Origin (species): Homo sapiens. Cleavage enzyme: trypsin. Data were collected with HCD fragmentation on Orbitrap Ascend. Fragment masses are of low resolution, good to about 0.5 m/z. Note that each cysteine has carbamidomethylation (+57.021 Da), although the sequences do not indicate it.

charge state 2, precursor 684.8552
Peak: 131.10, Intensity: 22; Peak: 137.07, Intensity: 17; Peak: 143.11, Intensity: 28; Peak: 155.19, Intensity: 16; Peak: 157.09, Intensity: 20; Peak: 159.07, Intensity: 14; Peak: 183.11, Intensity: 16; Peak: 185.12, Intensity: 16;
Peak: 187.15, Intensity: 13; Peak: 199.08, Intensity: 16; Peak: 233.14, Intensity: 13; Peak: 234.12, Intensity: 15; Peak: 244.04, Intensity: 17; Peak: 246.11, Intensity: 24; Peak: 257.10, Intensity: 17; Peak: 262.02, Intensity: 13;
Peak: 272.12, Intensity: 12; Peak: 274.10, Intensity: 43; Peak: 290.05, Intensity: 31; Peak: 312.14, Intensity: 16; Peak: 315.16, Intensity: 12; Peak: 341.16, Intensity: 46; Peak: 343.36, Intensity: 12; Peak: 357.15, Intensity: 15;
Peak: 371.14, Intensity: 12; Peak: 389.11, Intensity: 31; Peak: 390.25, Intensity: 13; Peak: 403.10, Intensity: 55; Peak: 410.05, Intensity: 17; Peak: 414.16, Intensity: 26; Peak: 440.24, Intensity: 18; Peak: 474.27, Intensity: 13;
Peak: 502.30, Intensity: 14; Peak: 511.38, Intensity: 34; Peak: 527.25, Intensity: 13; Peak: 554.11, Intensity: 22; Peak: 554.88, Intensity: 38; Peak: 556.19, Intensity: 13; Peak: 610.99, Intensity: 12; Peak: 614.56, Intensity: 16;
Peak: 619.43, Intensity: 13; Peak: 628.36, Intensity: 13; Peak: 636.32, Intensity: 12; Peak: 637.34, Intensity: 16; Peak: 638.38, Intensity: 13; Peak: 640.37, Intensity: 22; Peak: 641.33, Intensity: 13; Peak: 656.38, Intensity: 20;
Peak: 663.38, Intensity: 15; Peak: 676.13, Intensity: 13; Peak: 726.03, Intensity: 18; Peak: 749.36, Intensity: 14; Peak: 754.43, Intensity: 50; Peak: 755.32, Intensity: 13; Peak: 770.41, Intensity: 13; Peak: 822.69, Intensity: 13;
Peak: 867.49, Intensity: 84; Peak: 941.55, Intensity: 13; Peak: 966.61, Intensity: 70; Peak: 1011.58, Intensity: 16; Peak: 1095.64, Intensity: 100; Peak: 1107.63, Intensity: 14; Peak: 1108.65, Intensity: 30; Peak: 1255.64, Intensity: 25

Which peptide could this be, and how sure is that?
ICEVINEAVWK[Label:13C(6)15N(2)] (prob. 0.99)

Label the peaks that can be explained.
y_1-H2O at 137.07; y_1 at 155.19; W immonium at 159.07; a_2 at 246.11; b_2 at 274.10; y_2 at 341.16; b_3 at 403.10; y_3 at 440.24; a_4 at 474.27; b_4 at 502.30; y_4 at 511.38; y_10²⁺ at 628.36; y_5 at 640.37; p-H2O²⁺ at 676.13; y_6 at 754.43; y_6+i at 755.32; y_7 at 867.49; y_8 at 966.61; b_9-NH3 at 1011.58; y_9 at 1095.64; y_10 at 1255.64

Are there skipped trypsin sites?
Zero.

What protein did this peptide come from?
Tripeptidyl-peptidase 2 (TPP2, P29144), residues 341 to 351.

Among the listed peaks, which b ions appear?
b2, b3 and b4.

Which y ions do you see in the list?
y1, y2, y3, y4, y5, y6, y7, y8, y9 and y10.